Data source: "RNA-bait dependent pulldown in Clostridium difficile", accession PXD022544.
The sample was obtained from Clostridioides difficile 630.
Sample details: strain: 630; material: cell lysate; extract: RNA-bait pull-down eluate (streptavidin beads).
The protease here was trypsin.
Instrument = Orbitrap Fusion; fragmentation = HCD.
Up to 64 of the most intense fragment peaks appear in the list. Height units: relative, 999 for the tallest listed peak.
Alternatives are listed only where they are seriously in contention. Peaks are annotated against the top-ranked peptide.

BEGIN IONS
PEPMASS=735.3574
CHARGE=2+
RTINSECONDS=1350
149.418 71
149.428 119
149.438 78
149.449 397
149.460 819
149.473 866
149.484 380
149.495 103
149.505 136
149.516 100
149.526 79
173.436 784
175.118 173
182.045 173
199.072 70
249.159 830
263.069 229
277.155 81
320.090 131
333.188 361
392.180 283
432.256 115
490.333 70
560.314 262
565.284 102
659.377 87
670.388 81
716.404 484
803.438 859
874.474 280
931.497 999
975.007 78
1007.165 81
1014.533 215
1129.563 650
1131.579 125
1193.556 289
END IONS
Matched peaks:
175.118 → y1
249.159 → a2
263.069 → int DM(ox)
277.155 → b2
320.090 → int DM(ox)G
333.188 → y3
392.180 → b3
432.256 → y4
560.314 → y5
659.377 → y6
716.404 → y7
803.438 → y8
874.474 → y9
931.497 → y10
1014.533 → y11-CH4SO
1129.563 → y12-CH4SO
1193.556 → y12
Peptide candidates: {"YIDM(ox)GASGVQVGTR": "99%"}
Modifications: oxidation on M4
Calculated monoisotopic mass: 1468.6980 Da
Mass error: +1.5 ppm
Intensity explained: 57%
From protein: Probable nitronate monooxygenase (CD630_21200, Q185Q7)
Position in protein: 223-236
Organism: Clostridioides difficile
Precursor neutral mass: 1468.700 Da
Order not fixed by the main ion series: Y1-I2, G12-T13